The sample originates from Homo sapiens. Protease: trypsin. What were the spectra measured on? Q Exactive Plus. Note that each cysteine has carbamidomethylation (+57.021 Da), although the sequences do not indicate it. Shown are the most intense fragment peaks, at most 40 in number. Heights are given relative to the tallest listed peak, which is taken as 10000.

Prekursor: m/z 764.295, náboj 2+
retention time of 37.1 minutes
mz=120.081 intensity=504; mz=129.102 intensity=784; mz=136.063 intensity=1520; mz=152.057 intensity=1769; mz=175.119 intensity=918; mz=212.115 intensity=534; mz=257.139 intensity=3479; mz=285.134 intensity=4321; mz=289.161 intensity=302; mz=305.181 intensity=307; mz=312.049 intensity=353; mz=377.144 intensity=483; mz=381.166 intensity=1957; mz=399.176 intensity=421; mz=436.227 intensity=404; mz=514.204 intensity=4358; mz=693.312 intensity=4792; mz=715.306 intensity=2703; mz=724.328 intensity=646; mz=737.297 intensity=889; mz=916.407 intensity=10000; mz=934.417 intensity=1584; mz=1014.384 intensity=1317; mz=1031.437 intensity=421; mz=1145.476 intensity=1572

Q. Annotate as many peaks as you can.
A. y1 +R 175.119, y2 +N 289.161, y3 +F 436.227, y5 +PC 693.312, y8 +PGS(+79.97) 1014.384, b2 +HF 285.134, b3 +N 399.176, b4 +D 514.204, y8-H3PO4 916.407, y9-H3PO4 1031.437, y10-H3PO4 1145.476, b3-H2O 381.166, b7-H3PO4 737.297, a2 257.139, precursor-H3PO4++ 715.306, int. FND 377.144, imm(F) 120.081

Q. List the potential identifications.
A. HFNDPGS(+79.97)PCFNR (very strong, 99%)

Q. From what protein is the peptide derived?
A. E3 ubiquitin-protein ligase RNF14 (RNF14, Q9UBS8), residues 445 to 456.

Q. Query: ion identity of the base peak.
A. m/z 916.407 = y8-H3PO4; the last 8 residues (PGSPCFNR), charge 1+ after loss of phosphoric acid.

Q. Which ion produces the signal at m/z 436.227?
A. The identity of the m/z 436.227 peak is y3: the last 3 residues (FNR), charge 1+.